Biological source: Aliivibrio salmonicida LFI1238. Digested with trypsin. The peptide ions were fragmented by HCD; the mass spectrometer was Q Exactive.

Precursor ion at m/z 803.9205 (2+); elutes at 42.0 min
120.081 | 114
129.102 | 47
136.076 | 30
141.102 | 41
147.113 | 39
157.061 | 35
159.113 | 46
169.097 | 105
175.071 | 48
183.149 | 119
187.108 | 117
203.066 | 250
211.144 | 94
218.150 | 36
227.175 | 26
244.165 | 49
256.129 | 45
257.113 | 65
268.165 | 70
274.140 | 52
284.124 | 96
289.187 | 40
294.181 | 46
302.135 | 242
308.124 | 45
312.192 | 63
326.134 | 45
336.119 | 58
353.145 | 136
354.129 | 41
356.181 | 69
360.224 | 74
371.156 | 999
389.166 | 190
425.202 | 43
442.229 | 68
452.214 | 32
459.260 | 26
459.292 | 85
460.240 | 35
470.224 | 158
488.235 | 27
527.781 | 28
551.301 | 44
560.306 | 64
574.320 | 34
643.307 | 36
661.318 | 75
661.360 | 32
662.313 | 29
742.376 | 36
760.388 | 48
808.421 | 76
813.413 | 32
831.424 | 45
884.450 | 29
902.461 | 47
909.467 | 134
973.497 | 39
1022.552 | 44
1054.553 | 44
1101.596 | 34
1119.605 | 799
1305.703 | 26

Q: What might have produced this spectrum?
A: SDVSVPLTFSDVAAAK
Match confidence: confident, 99%

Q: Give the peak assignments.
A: 120.081 (Imm-F) | 129.102 (y1-H2O) | 147.113 (y1) | 159.113 (internal VS-CO) | 169.097 (internal VS-H2O) | 175.071 (a2) | 183.149 (internal PL-CO) | 187.108 (internal VS) | 203.066 (b2) | 211.144 (internal PL) | 218.150 (y2) | 274.140 (a3) | 284.124 (b3-H2O) | 289.187 (y3) | 294.181 (internal PLT-H2O) | 302.135 (b3) | 312.192 (internal PLT) | 360.224 (y4) | 371.156 (b4-H2O) | 389.166 (b4) | 459.260 (internal PLTF) | 459.292 (y5) | 460.240 (a5) | 470.224 (b5-H2O) | 488.235 (b5) | 551.301 (y11-H2O²⁺) | 560.306 (y11²⁺) | 574.320 (y6) | 661.318 (internal PLTFSD) | 808.421 (y8) | 909.467 (y9) | 1022.552 (y10) | 1101.596 (y11-H2O) | 1119.605 (y11) | 1305.703 (y13)

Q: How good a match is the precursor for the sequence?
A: Expected m/z 803.9198; deviation +0.9 ppm.

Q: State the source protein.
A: Iron-sulfur cluster insertion protein ErpA (erpA, B6EL03), residues 2 to 17.

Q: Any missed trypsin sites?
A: It has none.